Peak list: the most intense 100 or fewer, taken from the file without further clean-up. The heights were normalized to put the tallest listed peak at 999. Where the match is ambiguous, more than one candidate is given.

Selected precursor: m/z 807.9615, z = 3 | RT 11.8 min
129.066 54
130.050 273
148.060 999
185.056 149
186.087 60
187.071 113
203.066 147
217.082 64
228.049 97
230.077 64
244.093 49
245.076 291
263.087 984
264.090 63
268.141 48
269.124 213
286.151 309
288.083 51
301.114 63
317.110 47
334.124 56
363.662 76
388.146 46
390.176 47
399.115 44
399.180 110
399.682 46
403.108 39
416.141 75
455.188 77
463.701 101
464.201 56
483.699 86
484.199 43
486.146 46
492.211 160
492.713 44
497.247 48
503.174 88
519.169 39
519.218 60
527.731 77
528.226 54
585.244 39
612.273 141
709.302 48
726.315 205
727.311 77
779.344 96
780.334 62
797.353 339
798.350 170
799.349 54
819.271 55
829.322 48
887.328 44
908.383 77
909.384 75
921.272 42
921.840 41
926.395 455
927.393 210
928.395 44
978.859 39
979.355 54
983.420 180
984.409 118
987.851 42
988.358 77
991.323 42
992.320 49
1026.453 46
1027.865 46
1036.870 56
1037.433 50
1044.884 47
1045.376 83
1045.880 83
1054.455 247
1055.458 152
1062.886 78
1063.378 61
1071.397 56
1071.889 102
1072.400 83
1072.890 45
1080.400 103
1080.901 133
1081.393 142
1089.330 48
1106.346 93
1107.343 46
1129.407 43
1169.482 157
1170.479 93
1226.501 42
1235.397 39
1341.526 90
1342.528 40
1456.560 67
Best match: ERPNDNAEGADGDDNSDSDNADE
ID confidence: 99%
Modified residues: none
Chemical formula: C89H132N30O50
Calculated monoisotopic mass: 2420.8709 Da
Error: -3.4 ppm
Intensity explained: 84%
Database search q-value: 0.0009
From protein: Small ribosomal subunit protein bS6 (rpsF, Q9HUM9)
Position in protein: 117-139
Protein's organism: Pseudomonas aeruginosa
Precursor neutral mass: 2420.863 Da
Residues the ladder does not order: E1-R2, P3-N4, N15-S16, D17-N20
Fragment assignments:
GA internal	129.066
y1-H2O	130.050
y1	148.060
SD-H2O internal	185.056
NA internal	186.087
EG internal	187.071
SD internal	203.066
ND internal	230.077
GAD internal	244.093
y2-H2O	245.076
y2	263.087
y2 M+1	264.090
b2-H2O	268.141
b2-NH3	269.124
b2	286.151
DGD internal	288.083
DNA internal	301.114
DNS internal	317.110
y3	334.124
b6^2	363.662
SDNA internal	388.146
b7-H2O^2	390.176
b7^2	399.180
b7^2 M+1	399.682
DGDD internal	403.108
DNAD internal	416.141
b8-NH3^2	455.188
b8^2	463.701
b8^2 M+1	464.201
b9-NH3^2	483.699
b9-NH3^2 M+1	484.199
b9^2	492.211
b9^2 M+1	492.713
b4	497.247
b10-NH3^2	519.218
b10^2	527.731
b11^2	585.244
b5	612.273
b6	726.315
b7-H2O	779.344
b7-NH3	780.334
b7	797.353
b7 M+1	798.350
b7 M+2	799.349
b16^2	829.322
b8-H2O	908.383
b8-H2O M+1	909.384
b18-NH3^2	921.840
b8	926.395
b8 M+1	927.393
b8 M+2	928.395
b19-H2O^2	978.859
b19-NH3^2	979.355
b9	983.420
a10	1026.453
b10-NH3	1037.433
b20^2	1044.884
b10	1054.455
b10 M+1	1055.458
b21-H2O^2	1071.397
b21-NH3^2	1071.889
b21-NH3^2 M+1	1072.400
b21^2	1080.400
b21^2 M+1	1080.901
b22-NH3^2	1129.407
b11	1169.482
b11 M+1	1170.479
b12	1226.501
y12-H2O	1235.397
b13	1341.526
b13 M+1	1342.528
b14	1456.560

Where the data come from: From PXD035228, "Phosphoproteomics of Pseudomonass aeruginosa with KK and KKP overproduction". Species sampled: Pseudomonas aeruginosa PAO1. Sample details: strain: PAO1; genotype: overexpression of pfkA-pfkB-pfpC (KKP) from pHERD20T; treatment: L-arabinose induction; medium: LB with ampicillin. Proteins were proteolysed with trypsin. Mass spectrometer: Q Exactive HF. Fragmentation method: HCD.